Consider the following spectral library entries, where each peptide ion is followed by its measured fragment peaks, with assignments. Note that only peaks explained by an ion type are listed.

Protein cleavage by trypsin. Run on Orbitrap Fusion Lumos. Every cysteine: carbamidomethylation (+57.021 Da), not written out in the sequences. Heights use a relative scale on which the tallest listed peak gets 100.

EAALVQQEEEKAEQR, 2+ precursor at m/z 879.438
173.092 7 a2
175.119 10 y1
201.087 24 b2
228.134 6 int VQ
240.097 8 int QE-H2O
254.112 16 b3-H2O
256.165 7 int AAL
258.108 8 int QE
272.123 76 b3
303.177 30 y2
357.213 18 a4
367.197 14 b4-H2O
385.208 35 b4
432.220 11 y3
484.276 9 b5
503.256 23 y4
628.796 12 y10-H2O^2+
631.352 23 y5
760.396 19 y6
889.437 33 y7
1000.465 8 y8-H2O
1018.478 48 y8
1128.525 16 y9-H2O
1129.513 22 y9-NH3
1146.537 56 y9
1256.585 17 y10-H2O
1257.569 69 y10-NH3
1274.594 100 y10
1373.662 76 y11
1486.740 20 y12
1557.785 10 y13
Probability: 99%

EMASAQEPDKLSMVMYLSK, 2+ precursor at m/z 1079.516
101.071 11 imm. Q
104.053 24 imm. M
129.102 41 y1-H2O
130.086 16 y1-NH3
131.081 14 int AS-CO
136.076 44 imm. Y
147.112 25 y1
159.076 19 int AS
200.102 19 int AQ
216.135 22 y2-H2O
231.116 10 int MV
233.095 55 a2
234.145 100 y2
243.078 20 b2-H2O
244.127 9 int DK
258.109 20 int QE
261.090 34 b2
267.117 11 int MY-CO
295.111 18 int MY
314.117 24 b3-H2O
332.128 19 b3
341.181 41 int PDK
347.227 44 y3
401.151 39 b4-H2O
416.176 11 int SAQE
419.160 18 b4
454.265 16 int PDKL
472.191 20 b5-H2O
490.196 12 b5
510.291 44 y4
618.254 17 b6
641.333 48 y5
672.340 38 int PDKLSM
729.281 16 b7-H2O
740.403 12 y6
747.295 17 b7
759.339 11 b14^2+
958.463 20 y8
1071.541 13 y9
1199.642 12 y10
1411.727 99 y12
1418.646 11 b13
Probability: 99%

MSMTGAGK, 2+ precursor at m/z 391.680
104.053 100 imm. M
129.102 22 y1-H2O
130.086 9 y1-NH3
147.113 16 y1
159.076 7 int TG
186.089 2 int GAG
186.124 14 y2-H2O
187.108 2 y2-NH3
191.085 46 a2
201.068 6 b2-H2O
204.134 52 y2
205.100 3 int MT-CO
219.079 23 b2
230.113 7 int TGA
233.095 6 int MT
272.106 4 int MTG-H2O
275.171 25 y3
287.135 5 int TGAG
290.118 4 int MTG
317.153 5 y7-H2O^2+
332.192 48 y4
361.154 3 int MTGA
377.149 4 int SMTG
415.229 8 y5-H2O
433.240 65 y5
546.269 4 y6-H2O
564.280 32 y6
633.298 10 y7-H2O
651.312 72 y7
Probability: 99%

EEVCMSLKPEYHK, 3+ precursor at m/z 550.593
102.055 8 a1
110.071 17 imm. H
129.102 51 y1-H2O
130.086 6 y1-NH3
133.043 23 imm. C(cam)
147.113 11 y1
231.096 19 a2
241.081 17 b2-H2O
242.186 6 int LK
259.091 9 b2
260.106 17 int VC
264.083 13 int CM-CO
266.160 9 y2-H2O
284.171 15 y2
292.077 15 int CM
301.129 7 int YH
340.149 9 b3-H2O
361.098 14 int CMS-H2O
379.109 18 int CMS
447.236 15 y3
492.192 4 int CMSL
518.263 4 int KPEY
527.223 11 int PEYH
576.279 4 y4
655.319 24 y5-H2O
673.329 100 y5
783.412 6 y6-H2O
801.424 35 y6
914.510 11 y7
983.531 6 y8-H2O
1001.539 55 y8
1114.567 10 y9-H2O
1132.580 51 y9
1274.596 30 y10-H2O
1292.609 91 y10
1373.664 7 y11-H2O
1391.682 30 y11
Probability: 99%

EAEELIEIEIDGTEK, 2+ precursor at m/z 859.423
102.055 21 a1
129.102 5 y1-H2O
147.113 8 y1
173.092 20 a2
183.076 25 b2-H2O
199.180 5 int LI-CO
201.087 29 b2
215.139 12 int EL-CO
225.123 7 int EL-H2O
227.175 5 int LI
231.096 4 int TE
241.081 31 int EE-H2O
243.133 31 int EL
258.144 8 y2-H2O
259.092 53 int EE
276.155 8 y2
312.119 35 b3-H2O
330.129 37 b3
354.165 24 int EEL-H2O
356.217 14 int ELI
372.176 35 int EEL
377.202 9 y3
416.213 14 y4-H2O
431.176 5 a4
434.224 64 y4
441.161 39 b4-H2O
443.212 16 int AEEL
459.171 28 b4
485.260 18 int EELI
531.237 8 y5-H2O
544.260 12 a5
549.250 45 y5
554.244 15 b5-H2O
572.255 22 b5
662.334 40 y6
685.344 6 b6
773.364 14 y7-H2O
791.377 51 y7
904.460 50 y8
1015.494 26 y9-H2O
1033.503 100 y9
1128.567 5 y10-H2O
1146.586 80 y10
1259.673 29 y11
1388.712 11 y12
Probability: 99%

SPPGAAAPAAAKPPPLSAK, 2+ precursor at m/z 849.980
129.102 3 y1-H2O
155.081 2 int PG
157.097 33 a2
169.097 2 int AP
185.092 15 b2
195.113 2 int PP
226.119 5 int PGA
240.134 3 int AAP
252.133 2 int PPG
264.133 3 b3-H2O
282.144 3 b3
297.155 6 int PGAA
305.182 3 y3
311.170 5 a4
321.155 1 b4-H2O
323.170 7 int PPGA
339.165 3 b4
368.193 7 int PGAAA
382.208 5 a5
392.191 4 b5-H2O
394.210 6 int PPGAA
405.250 4 int PPPL
410.202 7 b5
439.265 7 int PAAAK
453.244 5 a6
463.229 8 b6-H2O
465.245 9 int PPGAAA
481.239 10 b6
492.281 2 int PPPLS
515.318 6 y5
524.282 7 a7
534.266 12 b7-H2O
536.314 3 int PAAAKP
552.276 22 b7
612.370 17 y6
691.411 8 y7-H2O
709.422 100 y7
806.457 19 y18^2+
837.517 6 y8
979.592 4 y10
1129.667 3 y12-H2O
1147.680 61 y12
1218.724 10 y13
1289.759 4 y14
1417.806 5 y16
1514.864 26 y17
Probability: 99%